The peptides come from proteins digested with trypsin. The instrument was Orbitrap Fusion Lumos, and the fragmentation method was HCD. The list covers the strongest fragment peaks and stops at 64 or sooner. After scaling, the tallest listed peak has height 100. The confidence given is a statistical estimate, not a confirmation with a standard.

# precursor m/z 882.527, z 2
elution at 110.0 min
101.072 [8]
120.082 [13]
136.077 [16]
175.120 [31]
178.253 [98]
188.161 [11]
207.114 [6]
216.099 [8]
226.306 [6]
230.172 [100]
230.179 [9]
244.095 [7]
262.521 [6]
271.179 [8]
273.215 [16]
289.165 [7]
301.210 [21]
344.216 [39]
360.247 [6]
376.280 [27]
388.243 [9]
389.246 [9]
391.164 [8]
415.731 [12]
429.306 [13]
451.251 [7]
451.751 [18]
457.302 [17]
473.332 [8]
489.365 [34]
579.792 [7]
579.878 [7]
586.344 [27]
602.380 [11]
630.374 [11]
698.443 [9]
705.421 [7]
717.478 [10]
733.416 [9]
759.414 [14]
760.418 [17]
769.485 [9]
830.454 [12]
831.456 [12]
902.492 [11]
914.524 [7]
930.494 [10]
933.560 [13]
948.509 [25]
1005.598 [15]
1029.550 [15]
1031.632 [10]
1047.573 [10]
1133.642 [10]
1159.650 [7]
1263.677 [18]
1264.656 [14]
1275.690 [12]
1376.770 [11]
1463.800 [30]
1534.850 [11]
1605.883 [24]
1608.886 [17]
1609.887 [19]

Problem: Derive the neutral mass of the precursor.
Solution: 1763.039 Da, obtained as 2 × (m/z − 1.00728).

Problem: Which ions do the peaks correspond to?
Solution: 376.28 (y1 +K[TMT6plex]) | 489.37 (y2 +L) | 717.48 (y4 +LD) | 1031.63 (y7 +SQV) | 344.22 (b1 +[TMT6plex]-N) | 457.30 (b2 +I) | 586.34 (b3 +E) | 733.42 (b4 +F) | 948.51 (b6 +SQ) | 1047.57 (b7 +V) | 1275.69 (b9 +LD) | 930.49 (b6-H2O) | 429.31 (a2) | 705.42 (a4) | 101.07 (imm(Q)) | 120.08 (imm(F)) | 230.17 (tag ion)

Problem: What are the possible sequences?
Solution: [TMT6plex]-NIEFSQVLDLK[TMT6plex]
Match probability: 0.99
Also possible: none